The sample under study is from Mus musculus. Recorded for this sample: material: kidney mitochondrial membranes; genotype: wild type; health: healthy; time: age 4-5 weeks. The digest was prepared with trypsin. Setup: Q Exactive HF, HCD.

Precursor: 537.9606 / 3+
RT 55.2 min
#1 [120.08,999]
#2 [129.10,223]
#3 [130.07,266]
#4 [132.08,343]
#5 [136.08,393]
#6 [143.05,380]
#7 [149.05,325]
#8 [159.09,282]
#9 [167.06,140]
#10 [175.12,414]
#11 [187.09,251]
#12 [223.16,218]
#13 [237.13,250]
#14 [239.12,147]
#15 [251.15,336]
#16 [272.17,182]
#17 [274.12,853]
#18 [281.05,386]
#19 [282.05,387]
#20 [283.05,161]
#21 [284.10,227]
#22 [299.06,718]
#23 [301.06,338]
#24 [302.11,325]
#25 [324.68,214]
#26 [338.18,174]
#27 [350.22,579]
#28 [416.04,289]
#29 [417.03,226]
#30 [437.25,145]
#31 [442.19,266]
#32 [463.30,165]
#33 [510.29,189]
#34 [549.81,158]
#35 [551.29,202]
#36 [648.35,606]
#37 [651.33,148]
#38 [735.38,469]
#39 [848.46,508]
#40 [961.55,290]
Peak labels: 136.08: imm. Y | 159.09: imm. W | 175.12: y1 | 223.16: int(HL-CO) | 237.13: int(VH) | 251.15: int(HL) | 274.12: a2 | 284.10: b2-H2O | 302.11: b2 | 324.68: y5++ | 338.18: y2 | 350.22: int(LVH) | 437.25: y3 | 463.30: int(LVHL) | 549.81: y9++ | 551.29: y4 | 648.35: y5 | 651.33: b5 | 735.38: y6 | 848.46: y7 | 961.55: y8
Ranking: {"DWLVHLISPNVYR": "99%"}
Mods: none
Theoretical neutral mass: 1610.8569 Da
Cleavages seen: 10 of 12
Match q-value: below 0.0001
Source protein: Prostaglandin E synthase 2 (Ptges2, Q8BWM0)
Protein positions: 239-251
Protein's organism: Mus musculus
Cleavage: one end was not made by the enzyme